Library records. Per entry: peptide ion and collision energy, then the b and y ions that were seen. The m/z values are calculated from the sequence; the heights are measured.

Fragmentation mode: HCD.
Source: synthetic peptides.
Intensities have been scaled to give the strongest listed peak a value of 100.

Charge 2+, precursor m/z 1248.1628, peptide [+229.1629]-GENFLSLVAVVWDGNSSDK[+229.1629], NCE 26
[
[376.276, 73] [y1]
[416.234, 13] [b2]
[530.277, 7] [b3]
[578.335, 7] [y3]
[665.367, 13] [y4]
[677.346, 20] [b4]
[790.430, 40] [b5]
[836.431, 100] [y6]
[877.462, 20] [b6]
[951.458, 33] [y7]
[990.546, 47] [b7]
[1089.614, 100] [b8]
[1137.537, 73] [y8]
[1160.651, 60] [b9]
[1236.606, 80] [y9]
[1259.720, 87] [b10]
[1335.674, 40] [y10]
[1358.788, 60] [b11]
[1406.711, 67] [y11]
[1505.780, 33] [y12]
[1544.867, 13] [b12]
[1618.864, 7] [y13]
[1659.894, 40] [b13]
[1705.896, 20] [y14]
]

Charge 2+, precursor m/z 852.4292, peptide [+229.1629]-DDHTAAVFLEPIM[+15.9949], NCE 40
[
[166.053, 66] [y1]
[279.137, 40] [y2]
[345.197, 15] [b1]
[376.190, 69] [y3]
[420.706, 100] [b6 2+]
[460.224, 56] [b2]
[470.240, 19] [b7 2+]
[543.775, 3] [b8 2+]
[597.283, 26] [b3]
[698.331, 19] [b4]
[769.368, 36] [b5]
[840.405, 48] [b6]
[939.473, 27] [b7]
[1086.542, 11] [b8]
[1199.626, 2] [b9]
]

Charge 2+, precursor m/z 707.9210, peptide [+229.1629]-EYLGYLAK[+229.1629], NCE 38
[
[359.213, 37] [b1]
[376.276, 100] [y1]
[447.313, 23] [y2]
[522.276, 31] [b2]
[560.397, 16] [y3]
[635.360, 16] [b3]
[692.382, 18] [b4]
[723.460, 6] [y4]
[780.482, 22] [y5]
[855.445, 23] [b5]
[893.566, 10] [y6]
[968.529, 13] [b6]
[1039.566, 8] [b7]
[1056.629, 14] [y7]
]

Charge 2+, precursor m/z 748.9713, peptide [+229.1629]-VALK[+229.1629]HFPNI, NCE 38
[
[246.145, 8] [y2]
[329.239, 17] [b1]
[343.198, 28] [y3]
[400.276, 19] [b2]
[435.812, 24] [b4 2+]
[490.266, 8] [y4]
[504.342, 100] [b5 2+]
[513.360, 13] [b3]
[577.876, 80] [b6 2+]
[626.403, 4] [b7 2+]
[627.325, 4] [y5]
[683.424, 18] [b8 2+]
[870.618, 14] [b4]
[984.583, 5] [y6]
[1007.677, 14] [b5]
[1097.667, 2] [y7]
[1154.745, 7] [b6]
[1168.704, 5] [y8]
]

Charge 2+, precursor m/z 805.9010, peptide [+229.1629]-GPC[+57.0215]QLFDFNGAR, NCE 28
[
[175.119, 18] [y1]
[287.192, 16] [b1]
[303.178, 2] [y3]
[417.220, 3] [y4]
[544.275, 4] [b3]
[564.289, 100] [y5]
[662.809, 6] [y11 2+]
[672.334, 12] [b4]
[679.316, 5] [y6]
[785.418, 20] [b5]
[826.384, 6] [y7]
[932.486, 12] [b6]
[939.468, 7] [y8]
[1047.513, 69] [b7]
[1067.527, 3] [y9]
[1194.582, 5] [b8]
[1308.624, 6] [b9]
[1324.610, 12] [y11]
[1365.646, 5] [b10]
[1436.683, 8] [b11]
]

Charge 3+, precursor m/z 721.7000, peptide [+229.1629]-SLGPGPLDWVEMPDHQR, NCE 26
[
[175.119, 6] [y1]
[220.622, 4] [y3 2+]
[303.178, 8] [y2]
[317.202, 3] [b1]
[326.662, 21] [y5 2+]
[392.182, 22] [y6 2+]
[430.286, 17] [b2]
[440.236, 19] [y3]
[456.703, 12] [y7 2+]
[487.308, 31] [b3]
[506.237, 15] [y8 2+]
[555.263, 4] [y4]
[584.361, 2] [b4]
[599.277, 24] [y9 2+]
[641.382, 55] [b5]
[652.316, 100] [y5]
[656.791, 13] [y10 2+]
[761.859, 5] [y12 2+]
[783.357, 39] [y6]
[838.896, 2] [y14 2+]
[851.519, 23] [b7]
[867.407, 3] [y15 2+]
[912.399, 87] [y7]
[930.961, 3] [b15 2+]
[966.546, 91] [b8]
[994.991, 2] [b16 2+]
[1011.468, 30] [y8]
[1152.625, 18] [b9]
[1197.547, 9] [y9]
[1251.693, 4] [b10]
[1312.574, 7] [y10]
[1380.736, 6] [b11]
[1425.658, 2] [y11]
[1511.777, 1] [b12]
]

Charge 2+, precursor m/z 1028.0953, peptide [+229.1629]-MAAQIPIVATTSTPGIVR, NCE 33
[
[175.119, 8] [y1]
[361.211, 17] [b1]
[432.248, 20] [b2]
[503.285, 24] [b3]
[541.346, 6] [y5]
[631.344, 84] [b4]
[642.393, 2] [y6]
[656.385, 2] [y13 2+]
[729.425, 3] [y7]
[744.428, 68] [b5]
[830.473, 3] [y8]
[931.521, 6] [y9]
[954.564, 5] [b7]
[1002.558, 11] [y10]
[1053.633, 5] [b8]
[1101.626, 6] [y11]
[1124.670, 4] [b9]
[1214.710, 2] [y12]
[1311.763, 100] [y13]
[1424.847, 11] [y14]
[1552.906, 6] [y15]
[1623.943, 5] [y16]
[1694.980, 6] [y17]
]

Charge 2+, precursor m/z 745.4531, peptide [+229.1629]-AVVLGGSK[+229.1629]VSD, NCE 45
[
[301.207, 100] [b1]
[400.276, 80] [b2]
[499.344, 38] [b3]
[585.884, 3] [b8 2+]
[612.428, 10] [b4]
[669.450, 4] [b5]
[677.403, 3] [y4]
[726.471, 3] [b6]
[764.435, 2] [y5]
[813.503, 3] [b7]
[821.457, 3] [y6]
[878.478, 8] [y7]
[991.562, 5] [y8]
[1090.631, 2] [y9]
]

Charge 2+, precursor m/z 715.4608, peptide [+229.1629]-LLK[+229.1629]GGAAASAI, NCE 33
[
[132.102, 3] [y1]
[203.139, 4] [y2]
[290.171, 2] [y3]
[343.254, 15] [b1]
[456.338, 6] [b2]
[464.323, 5] [b5 2+]
[499.842, 18] [b6 2+]
[535.360, 44] [b7 2+]
[570.879, 74] [b8 2+]
[614.395, 100] [b9 2+]
[649.913, 77] [b10 2+]
[813.596, 2] [b3]
[974.583, 3] [y9]
[998.676, 2] [b6]
[1069.713, 3] [b7]
[1087.667, 4] [y10]
[1140.750, 2] [b8]
[1227.782, 1] [b9]
]

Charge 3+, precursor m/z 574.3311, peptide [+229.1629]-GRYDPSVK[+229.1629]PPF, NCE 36
[
[222.150, 3] [b2 2+]
[263.139, 9] [y2]
[303.682, 1] [b3 2+]
[360.192, 19] [y3]
[361.195, 100] [b4 2+]
[453.238, 1] [b6 2+]
[681.401, 6] [b8 2+]
[717.450, 5] [y4]
[721.383, 8] [b4]
[1000.603, 12] [y7]
[1004.536, 2] [b7]
]

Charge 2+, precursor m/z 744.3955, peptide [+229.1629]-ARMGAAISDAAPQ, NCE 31
[
[147.076, 10] [y1]
[244.129, 100] [y2]
[315.166, 5] [y3]
[450.768, 2] [b7 2+]
[551.797, 34] [b9 2+]
[587.316, 24] [b10 2+]
[622.835, 38] [b11 2+]
[671.361, 3] [b12 2+]
[900.529, 2] [b7]
[1102.588, 7] [b9]
[1173.625, 5] [b10]
[1244.662, 27] [b11]
]

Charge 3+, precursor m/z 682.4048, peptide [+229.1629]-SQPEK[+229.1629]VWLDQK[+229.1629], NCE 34
[
[317.202, 30] [b1]
[376.276, 22] [y1]
[445.261, 50] [b2]
[459.766, 2] [y5 2+]
[504.334, 100] [y2]
[514.811, 49] [b5 2+]
[564.345, 60] [b6 2+]
[619.361, 29] [y3]
[657.385, 40] [b7 2+]
[671.356, 10] [b4]
[687.929, 15] [y7 2+]
[713.927, 18] [b8 2+]
[732.445, 18] [y4]
[752.450, 2] [y8 2+]
[771.440, 51] [b9 2+]
[800.977, 31] [y9 2+]
[835.469, 5] [b10 2+]
[865.006, 6] [y10 2+]
[918.525, 15] [y5]
[1017.593, 4] [y6]
[1127.682, 1] [b6]
]

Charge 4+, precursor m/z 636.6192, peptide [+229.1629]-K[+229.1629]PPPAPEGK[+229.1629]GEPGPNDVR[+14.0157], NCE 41
[
[189.135, 19] [y1]
[288.203, 100] [y2]
[294.218, 33] [b1 2+]
[342.744, 25] [b2 2+]
[384.704, 2] [y7 2+]
[391.270, 5] [b3 2+]
[403.230, 1] [y3]
[439.797, 1] [b4 2+]
[475.315, 15] [b5 2+]
[532.284, 2] [y13 3+]
[549.678, 1] [b10 3+]
[587.428, 40] [b1]
[592.692, 7] [b11 3+]
[614.326, 1] [y5]
[620.665, 5] [y16 3+]
[644.050, 2] [b13 3+]
[671.347, 4] [y6]
[684.481, 1] [b2]
[684.875, 5] [y11 2+]
[749.397, 2] [y12 2+]
[752.758, 3] [b16 3+]
[768.400, 19] [y7]
[797.923, 13] [y13 2+]
[833.442, 4] [y14 2+]
[881.968, 9] [y15 2+]
[888.535, 2] [b11 2+]
[930.494, 8] [y16 2+]
[949.624, 3] [b5]
[954.464, 4] [y9]
[979.021, 4] [y17 2+]
[1594.839, 2] [y13]
]